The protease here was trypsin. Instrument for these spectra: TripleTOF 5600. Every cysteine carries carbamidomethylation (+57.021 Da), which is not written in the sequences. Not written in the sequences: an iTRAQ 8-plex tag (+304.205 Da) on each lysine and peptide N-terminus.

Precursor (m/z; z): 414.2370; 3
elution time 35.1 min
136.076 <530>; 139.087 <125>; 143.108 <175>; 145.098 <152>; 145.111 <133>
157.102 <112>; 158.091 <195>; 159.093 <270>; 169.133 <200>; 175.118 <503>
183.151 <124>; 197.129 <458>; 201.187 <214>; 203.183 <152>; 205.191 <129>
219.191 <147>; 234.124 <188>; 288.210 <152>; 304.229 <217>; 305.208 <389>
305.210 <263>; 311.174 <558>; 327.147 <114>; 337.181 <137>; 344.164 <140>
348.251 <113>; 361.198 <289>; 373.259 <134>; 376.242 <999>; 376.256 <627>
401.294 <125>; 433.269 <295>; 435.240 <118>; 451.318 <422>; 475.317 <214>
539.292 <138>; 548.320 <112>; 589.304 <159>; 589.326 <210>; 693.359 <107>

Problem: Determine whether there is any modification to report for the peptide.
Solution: Nope.

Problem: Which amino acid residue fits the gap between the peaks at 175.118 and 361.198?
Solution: A residue mass of 186.079, that of tryptophan (W), matches the observed gap of 186.080.

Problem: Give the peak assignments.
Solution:
mz,ion
136.076,immonium Y
158.091,y1-NH3
159.093,immonium W
175.118,y1
348.251,a1
361.198,y2
376.256,b1
589.304,y4

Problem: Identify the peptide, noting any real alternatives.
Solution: {"AYIVEWR": "95%"}

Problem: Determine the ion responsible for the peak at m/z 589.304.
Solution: The ion y4 gives the peak at m/z 589.304; it corresponds to the last 4 residues (VEWR), charge 1+.